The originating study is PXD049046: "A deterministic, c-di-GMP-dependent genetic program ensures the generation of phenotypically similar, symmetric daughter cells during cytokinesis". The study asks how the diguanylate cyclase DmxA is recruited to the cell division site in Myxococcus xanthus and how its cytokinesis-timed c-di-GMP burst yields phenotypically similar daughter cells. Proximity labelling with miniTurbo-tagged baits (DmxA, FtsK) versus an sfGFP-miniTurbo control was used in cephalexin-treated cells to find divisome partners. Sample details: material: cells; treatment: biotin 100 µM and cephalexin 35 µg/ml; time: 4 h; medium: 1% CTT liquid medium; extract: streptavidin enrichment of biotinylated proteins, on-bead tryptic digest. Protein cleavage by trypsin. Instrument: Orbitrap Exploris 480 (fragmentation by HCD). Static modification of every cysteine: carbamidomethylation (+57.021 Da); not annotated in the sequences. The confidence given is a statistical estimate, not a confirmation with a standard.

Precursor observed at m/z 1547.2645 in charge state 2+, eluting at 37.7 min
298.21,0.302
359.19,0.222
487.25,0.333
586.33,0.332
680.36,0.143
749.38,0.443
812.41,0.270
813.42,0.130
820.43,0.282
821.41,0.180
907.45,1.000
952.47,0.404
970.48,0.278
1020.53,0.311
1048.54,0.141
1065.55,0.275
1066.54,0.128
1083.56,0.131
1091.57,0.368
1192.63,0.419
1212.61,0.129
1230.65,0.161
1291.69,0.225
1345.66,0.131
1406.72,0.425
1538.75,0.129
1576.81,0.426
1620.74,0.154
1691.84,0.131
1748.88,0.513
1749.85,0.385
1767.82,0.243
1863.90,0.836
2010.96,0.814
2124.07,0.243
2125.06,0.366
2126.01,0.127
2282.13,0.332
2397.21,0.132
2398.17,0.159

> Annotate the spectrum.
[(359.19, "y3 +DPK"), (487.25, "y4 +Q"), (586.33, "y5 +V"), (749.38, "y6 +Y"), (820.43, "y7 +A"), (907.45, "y8 +S"), (1020.53, "y9 +L"), (1091.57, "y10 +A"), (1192.63, "y11 +T"), (1291.69, "y12 +V"), (1406.72, "y13 +D"), (1576.81, "y15 +GI"), (1691.84, "y16 +D"), (1748.88, "y17 +G"), (1863.90, "y18 +N(+0.98)"), (2010.96, "y19 +F"), (2124.07, "y20 +I"), (2282.13, "y22 +GT"), (298.21, "b3 +LLA"), (812.41, "b8"), (970.48, "b10 +GT"), (1083.56, "b11 +I"), (1230.65, "b12 +F"), (1345.66, "b13 +N(+0.98)"), (680.36, "b7-NH3"), (952.47, "b10-H2O"), (1065.55, "b11-H2O"), (1066.54, "b11-NH3"), (1212.61, "b12-H2O"), (1538.75, "prec-NH3++"), (2125.06, "y20 iso1")]

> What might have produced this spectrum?
#1 LLAVNDADGTIFN(+0.98)GDGIDVTALSAYVQDPK | almost certain